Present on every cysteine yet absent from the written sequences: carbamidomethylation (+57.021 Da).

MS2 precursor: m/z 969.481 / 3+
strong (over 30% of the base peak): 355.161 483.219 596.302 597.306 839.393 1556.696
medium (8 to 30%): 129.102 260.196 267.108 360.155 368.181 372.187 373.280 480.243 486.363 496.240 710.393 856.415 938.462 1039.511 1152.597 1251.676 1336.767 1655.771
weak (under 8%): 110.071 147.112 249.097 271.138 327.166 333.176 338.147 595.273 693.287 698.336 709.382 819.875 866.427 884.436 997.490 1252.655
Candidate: MKETAHSVLGSDANDVVITVPFDFGEK, probability 0.90
Modifications: none | Calculated mass: 2905.4168 Da | Intensity explained: 40% | Backbone bonds with an ion: 12 of 26 | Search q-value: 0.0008 | Precursor neutral mass: 2905.421 Da
Annotated peaks: 147.11 (y1); 333.18 (y3); 480.24 (y4); 595.27 (y5); 839.39 (y7); 938.46 (y8); 1039.51 (y9); 1152.60 (y10); 1251.68 (y11); 698.34 (b6); 884.44 (b8); 1556.70 (b15); 1655.77 (b16); 129.10 (y1-H2O); 866.43 (b8-H2O); 819.88 (b16-NH3++); 360.16 (internal-PFD); 693.29 (internal-PFDFGE); 110.07 (Imm-H)

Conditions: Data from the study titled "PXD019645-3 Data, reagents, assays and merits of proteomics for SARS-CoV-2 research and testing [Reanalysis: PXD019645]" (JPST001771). Conditions of this sample: material: cells. Proteolysis: trypsin. Data were collected on Orbitrap Fusion Lumos.